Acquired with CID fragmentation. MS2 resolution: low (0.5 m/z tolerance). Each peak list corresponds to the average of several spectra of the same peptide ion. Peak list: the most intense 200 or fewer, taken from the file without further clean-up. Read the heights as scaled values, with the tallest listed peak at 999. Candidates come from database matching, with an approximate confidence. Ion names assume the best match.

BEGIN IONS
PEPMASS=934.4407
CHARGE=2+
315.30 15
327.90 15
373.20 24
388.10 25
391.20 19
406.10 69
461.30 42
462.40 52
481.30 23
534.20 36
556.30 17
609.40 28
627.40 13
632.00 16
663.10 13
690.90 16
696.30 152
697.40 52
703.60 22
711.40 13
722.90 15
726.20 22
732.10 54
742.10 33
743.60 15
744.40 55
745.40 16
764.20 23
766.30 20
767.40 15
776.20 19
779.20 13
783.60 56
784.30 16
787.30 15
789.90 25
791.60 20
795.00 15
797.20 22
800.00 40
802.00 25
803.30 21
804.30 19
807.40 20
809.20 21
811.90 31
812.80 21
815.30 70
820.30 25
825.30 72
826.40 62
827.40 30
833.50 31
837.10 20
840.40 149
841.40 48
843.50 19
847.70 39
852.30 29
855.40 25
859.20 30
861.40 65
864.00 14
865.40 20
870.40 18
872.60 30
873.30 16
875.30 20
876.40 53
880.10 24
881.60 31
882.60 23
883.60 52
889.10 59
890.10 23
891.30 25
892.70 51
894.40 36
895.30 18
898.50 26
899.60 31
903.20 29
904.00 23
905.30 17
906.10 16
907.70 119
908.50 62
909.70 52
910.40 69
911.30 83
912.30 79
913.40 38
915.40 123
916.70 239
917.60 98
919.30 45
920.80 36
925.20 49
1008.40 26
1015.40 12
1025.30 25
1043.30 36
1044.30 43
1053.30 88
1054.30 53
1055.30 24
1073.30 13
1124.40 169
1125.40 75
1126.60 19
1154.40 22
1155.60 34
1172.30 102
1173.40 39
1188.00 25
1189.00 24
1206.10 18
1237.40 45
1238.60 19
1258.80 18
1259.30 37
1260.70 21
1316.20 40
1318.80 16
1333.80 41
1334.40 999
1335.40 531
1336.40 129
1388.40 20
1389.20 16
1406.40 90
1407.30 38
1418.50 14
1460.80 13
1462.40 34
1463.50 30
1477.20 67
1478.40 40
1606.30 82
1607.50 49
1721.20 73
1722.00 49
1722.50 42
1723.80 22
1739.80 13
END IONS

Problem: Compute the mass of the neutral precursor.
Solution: By the relation M = (m/z − 1.00728) × 2, M is 1866.867 Da.

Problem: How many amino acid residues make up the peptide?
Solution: Number of residues: 17.

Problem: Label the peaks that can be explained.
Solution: 1334.40 y12, 1335.40 y12 isotope, 1124.40 y10, 696.30 y6, 840.40 y15 2+, 1172.30 b11, 1406.40 b13, 1053.30 y9, 1606.30 b15, 1125.40 y10 isotope, 825.30 y7, 815.30 b8, 406.10 b4, 744.40 b7, 1054.30 y9 isotope, 697.40 y6 isotope, 1607.50 b15 isotope, 1237.40 y11, 1173.40 b11 isotope, 1407.30 b13 isotope, 1259.30 b12, 1043.30 b10, 534.20 b5, 388.10 b4-H2O, 1025.30 b10-H2O, 797.20 b8-H2O, 1154.40 b11-H2O, 726.20 b7-H2O, 1388.40 b13-H2O, 1238.60 y11 isotope, 745.40 b7 isotope

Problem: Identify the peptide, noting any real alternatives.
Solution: STGC[+57.0215]KPIADIESFAEDK (near certain)

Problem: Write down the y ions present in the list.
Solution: y6, y7, y9, y10, y11, y12 and y15.

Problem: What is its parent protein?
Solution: T-complex protein 1 subunit delta (cct4, P50999), residues 328 to 344.